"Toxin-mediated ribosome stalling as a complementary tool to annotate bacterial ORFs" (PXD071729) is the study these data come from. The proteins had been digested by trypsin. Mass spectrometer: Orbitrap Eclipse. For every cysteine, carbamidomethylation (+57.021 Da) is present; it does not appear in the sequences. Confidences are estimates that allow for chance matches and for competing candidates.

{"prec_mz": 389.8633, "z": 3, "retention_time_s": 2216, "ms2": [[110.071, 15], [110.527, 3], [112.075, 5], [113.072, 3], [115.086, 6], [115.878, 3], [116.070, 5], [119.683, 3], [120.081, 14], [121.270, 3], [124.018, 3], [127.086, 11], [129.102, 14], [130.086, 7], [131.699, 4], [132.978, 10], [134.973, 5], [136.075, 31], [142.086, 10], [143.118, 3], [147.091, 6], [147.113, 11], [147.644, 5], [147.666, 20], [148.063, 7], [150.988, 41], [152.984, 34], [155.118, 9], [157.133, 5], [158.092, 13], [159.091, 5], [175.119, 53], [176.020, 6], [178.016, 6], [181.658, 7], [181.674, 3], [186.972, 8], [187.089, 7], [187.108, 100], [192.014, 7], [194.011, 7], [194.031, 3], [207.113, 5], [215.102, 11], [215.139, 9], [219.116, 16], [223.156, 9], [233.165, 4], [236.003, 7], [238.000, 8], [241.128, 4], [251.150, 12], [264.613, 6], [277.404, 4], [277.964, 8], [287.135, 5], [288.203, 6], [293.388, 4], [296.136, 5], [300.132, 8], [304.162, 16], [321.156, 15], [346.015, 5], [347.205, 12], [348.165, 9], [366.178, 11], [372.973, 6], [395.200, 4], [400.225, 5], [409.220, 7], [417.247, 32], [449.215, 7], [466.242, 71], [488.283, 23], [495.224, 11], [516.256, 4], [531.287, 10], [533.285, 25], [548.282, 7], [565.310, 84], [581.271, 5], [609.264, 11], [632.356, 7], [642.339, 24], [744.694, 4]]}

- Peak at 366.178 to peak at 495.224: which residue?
  The step is 129.046; glutamate (E) has residue mass 129.043 and matches it.

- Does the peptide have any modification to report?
  The answer is no.

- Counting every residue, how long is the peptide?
  The peptide has 10 residues.

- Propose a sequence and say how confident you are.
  {"HLDENAALER": "99%"}

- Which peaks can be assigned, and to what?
  110.071,immonium H
158.092,y1-NH3
175.119,y1
223.156,a2
251.150,b2
287.135,y2-NH3
304.162,y2
348.165,b3-H2O
366.178,b3
417.247,y3
488.283,y4
495.224,b4
581.271,a5
609.264,b5

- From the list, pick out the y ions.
  y1, y2, y3 and y4.

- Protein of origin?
  Bifunctional protein FolD (folD, P9WG81), residues 103 to 112.

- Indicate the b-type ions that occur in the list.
  b2, b3, b4 and b5.